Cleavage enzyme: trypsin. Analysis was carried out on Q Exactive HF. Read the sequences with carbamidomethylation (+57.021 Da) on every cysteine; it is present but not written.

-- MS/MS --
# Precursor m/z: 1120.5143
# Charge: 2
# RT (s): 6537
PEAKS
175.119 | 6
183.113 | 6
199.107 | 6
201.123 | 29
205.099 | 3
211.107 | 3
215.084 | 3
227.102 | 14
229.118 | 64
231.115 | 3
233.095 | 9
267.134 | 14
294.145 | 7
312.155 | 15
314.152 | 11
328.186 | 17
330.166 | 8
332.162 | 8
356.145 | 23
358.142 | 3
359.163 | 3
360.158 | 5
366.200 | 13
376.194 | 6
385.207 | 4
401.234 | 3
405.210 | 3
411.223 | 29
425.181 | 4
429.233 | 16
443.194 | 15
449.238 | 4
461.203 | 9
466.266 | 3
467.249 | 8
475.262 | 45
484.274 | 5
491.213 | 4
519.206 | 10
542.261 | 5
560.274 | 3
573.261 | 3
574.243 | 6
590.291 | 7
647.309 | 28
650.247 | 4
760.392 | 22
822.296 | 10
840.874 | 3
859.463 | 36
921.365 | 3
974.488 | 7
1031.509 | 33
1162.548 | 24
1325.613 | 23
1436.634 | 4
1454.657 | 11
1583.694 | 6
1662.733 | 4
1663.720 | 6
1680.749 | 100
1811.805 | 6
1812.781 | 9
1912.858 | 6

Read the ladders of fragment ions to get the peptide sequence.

Neutral mass 2239.014 Da (precursor m/z 1120.5143, 2+).

y series, C-terminal end first, starting from the mass of water plus a proton (19.018):
y1 175.119: +156.101 = R
y3 376.194: +201.075 = a gap consistent with N + S
y4 475.262: +99.068 = V
y5 590.291: +115.029 = D
y6 647.309: +57.018 = G
y7 760.392: +113.083 = L/I
y8 859.463: +99.071 = V
y9 974.488: +115.025 = D
y10 1031.509: +57.021 = G
y11 1162.548: +131.039 = M
y12 1325.613: +163.065 = Y
y13 1454.657: +129.044 = E
y14 1583.694: +129.037 = E
y15 1680.749: +97.055 = P
y16 1811.805: +131.056 = M
Subtract the last y ion from the whole peptide (MH+): 428.22 = a stretch of undetermined residues

Starting from a proton (1.007), the b series reads from the N-terminus:
b2 229.118: +228.111 = a gap consistent with D + L/I, or E + V, or M + P
b3 328.186: +99.068 = V
b4 429.233: +101.047 = T
b5 560.274: +131.041 = M

Together the steps give <gap 228.111>VTMPEEYMGDVLGDV<gap 201.075>R, with each open stretch written as its mass. Mass does not tell L from I, so L stands for either.

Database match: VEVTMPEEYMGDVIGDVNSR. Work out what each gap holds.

VE accounts for the 228.111 gap (calc. 228.111).
NS accounts for the 201.075 gap (calc. 201.075).
The peptide's calculated mass is 2239.014 Da.

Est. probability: 99%
Assignments:
* 175.119 = y1
* 199.107 = int PE-CO
* 201.123 = a2
* 205.099 = int TM-CO
* 211.107 = b2-H2O
* 215.084 = int TM-H2O
* 227.102 = int PE
* 229.118 = b2
* 233.095 = int TM
* 312.155 = int EVT-H2O
* 314.152 = int VTM-H2O
* 328.186 = b3
* 330.166 = int EVT
* 332.162 = int VTM
* 356.145 = int PEE
* 358.142 = int MPE
* 359.163 = y3-NH3
* 376.194 = y3
* 385.207 = int GDVI
* 411.223 = b4-H2O
* 429.233 = b4
* 461.203 = int EVTM
* 475.262 = y4
* 519.206 = int PEEY
* 542.261 = b5-H2O
* 560.274 = b5
* 573.261 = y5-NH3
* 590.291 = y5
* 647.309 = y6
* 650.247 = int PEEYM
* 760.392 = y7
* 840.874 = y15^2
* 859.463 = y8
* 974.488 = y9
* 1031.509 = y10
* 1162.548 = y11
* 1325.613 = y12
* 1436.634 = y13-H2O
* 1454.657 = y13
* 1583.694 = y14
* 1662.733 = y15-H2O
* 1663.720 = y15-NH3
* 1680.749 = y15
* 1811.805 = y16